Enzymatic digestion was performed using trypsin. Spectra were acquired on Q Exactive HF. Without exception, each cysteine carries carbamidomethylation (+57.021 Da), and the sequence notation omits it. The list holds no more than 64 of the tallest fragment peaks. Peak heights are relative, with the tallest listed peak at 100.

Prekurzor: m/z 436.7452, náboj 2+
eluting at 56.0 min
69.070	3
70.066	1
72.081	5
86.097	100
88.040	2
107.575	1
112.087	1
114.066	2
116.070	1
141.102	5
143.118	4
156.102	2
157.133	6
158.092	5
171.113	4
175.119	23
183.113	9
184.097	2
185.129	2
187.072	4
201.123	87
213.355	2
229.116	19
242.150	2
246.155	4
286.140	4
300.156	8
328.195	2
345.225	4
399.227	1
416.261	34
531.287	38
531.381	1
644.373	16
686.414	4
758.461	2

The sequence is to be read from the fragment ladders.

At charge 2+, a precursor m/z of 436.7452 gives a neutral mass of 871.476 Da.

The y series is read from the C-terminus and starts from water plus a proton (19.018):
y1 175.119: +156.101 = R
y2 246.155: +71.036 = A
y3 345.225: +99.070 = V
y4 416.261: +71.036 = A
y5 531.287: +115.026 = D
y6 644.373: +113.086 = L/I
Between the last y ion and the whole peptide (MH+): 228.11 = a gap that may be D + L/I, or E + V, or M + P (this step gives no order)

Putting the steps together: [228.11 Da]LDAVAR. This is not a full sequence. L = Leu or Ile.

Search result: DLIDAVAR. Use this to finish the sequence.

228.11: DL, 228.111 by calculation
The peptide's calculated mass is 871.476 Da.

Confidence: very strong
Peaks accounted for: 72.08: imm. V; 86.10: imm. L/I; 88.04: a1; 112.09: imm. R-NH3; 143.12: internal AV-CO; 158.09: y1-NH3; 171.11: internal AV; 175.12: y1; 187.07: internal DA; 201.12: a2; 229.12: b2; 242.15: internal AVA; 246.16: y2; 286.14: internal DAV; 300.16: internal IDA; 328.20: y3-NH3; 345.23: y3; 416.26: y4; 531.29: y5; 644.37: y6